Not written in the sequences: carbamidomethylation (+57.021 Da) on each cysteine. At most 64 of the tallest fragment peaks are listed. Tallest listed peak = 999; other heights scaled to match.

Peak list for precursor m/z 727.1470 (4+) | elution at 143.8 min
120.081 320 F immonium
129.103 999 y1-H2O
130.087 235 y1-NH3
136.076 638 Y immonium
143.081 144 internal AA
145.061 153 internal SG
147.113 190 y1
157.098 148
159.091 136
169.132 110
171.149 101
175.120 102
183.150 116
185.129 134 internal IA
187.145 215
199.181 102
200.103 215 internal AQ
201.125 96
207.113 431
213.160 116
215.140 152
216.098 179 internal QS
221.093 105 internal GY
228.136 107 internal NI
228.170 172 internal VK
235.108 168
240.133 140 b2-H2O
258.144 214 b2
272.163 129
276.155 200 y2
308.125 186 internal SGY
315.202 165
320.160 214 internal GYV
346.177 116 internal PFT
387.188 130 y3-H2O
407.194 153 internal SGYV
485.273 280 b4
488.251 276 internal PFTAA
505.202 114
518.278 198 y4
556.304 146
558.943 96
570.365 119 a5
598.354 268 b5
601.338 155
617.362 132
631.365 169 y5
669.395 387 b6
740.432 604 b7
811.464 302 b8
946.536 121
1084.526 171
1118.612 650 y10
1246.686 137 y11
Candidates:
1) KENIIAAAQSGASGYVVKPFTAAILEEK | 90%
PTMs: none | Molecular formula: C131H213N33O41 | Precursor mass error: -0.3 ppm | Share of listed intensity explained: 72% | Bonds covered: 12 of 27 | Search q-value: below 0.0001 | Protein: Chemotaxis protein CheY (cheY, B4EYP7) | Organism: Proteus mirabilis | Precursor neutral mass: 2904.559 Da | Order taken from the database: K1-E2, N3-I4, Q9-V17, P19-A23, L25-E26

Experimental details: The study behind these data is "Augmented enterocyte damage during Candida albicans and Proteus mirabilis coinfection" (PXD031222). The study covers Candida albicans and Proteus mirabilis HI4320. Recorded for this sample: strain: HI4320; medium: KBM cell culture medium; treatment: none (unconditioned medium); time: 5 h. The peptides come from proteins digested with trypsin. MS used: Q Exactive HF.